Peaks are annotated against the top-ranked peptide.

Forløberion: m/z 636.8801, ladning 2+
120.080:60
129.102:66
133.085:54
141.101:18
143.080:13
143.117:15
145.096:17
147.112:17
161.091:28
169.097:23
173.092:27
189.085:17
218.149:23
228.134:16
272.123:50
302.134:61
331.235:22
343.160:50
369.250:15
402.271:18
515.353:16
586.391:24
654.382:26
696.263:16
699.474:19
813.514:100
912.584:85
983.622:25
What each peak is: 147.112 y1+ +K; 218.149 y2+ +A; 331.235 y3+ +I; 402.271 y4+ +A; 515.353 y5+ +L; 586.391 y6+ +A; 699.474 y7+ +L; 813.514 y8+ +N; 912.584 y9+ +V; 983.622 y10+ +A; 189.085 b2+ +ST; 129.102 y1-H2O+; 272.123 b3-H2O+; 343.160 b4-H2O+; 161.091 a2+; 145.096 int. TA-CO; 173.092 int. TA; 228.134 int. NL; 369.250 int. LALA
Call: STTAVNLALAIAK
ID confidence: 0.99
Runners-up: none found
Mods: none; Molecular formula: C56H101N15O18; Monoisotopic mass: 1271.7449 Da; Bonds covered: 11 of 12; Protein: Iron-sulfur cluster carrier protein (VC_1037, Q9KT68); Position in protein: 134-146; Organism: Vibrio cholerae; Precursor neutral mass: 1271.746 Da; Order not fixed by the main ion series: S1-T2

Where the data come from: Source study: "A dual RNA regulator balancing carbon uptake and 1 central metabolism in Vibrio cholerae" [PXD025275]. The sample was taken from Vibrio cholerae O1 biovar El Tor str. N16961. Recorded for this sample: material: cell lysate immunoprecipitate; genotype: wild type with SPA-tagged vcdP over-expression plasmid; treatment: anti-FLAG pull-down; medium: LB; time: mid-log phase. Protein digestion was performed with trypsin. Fragmentation by HCD; spectra measured on Q Exactive Plus.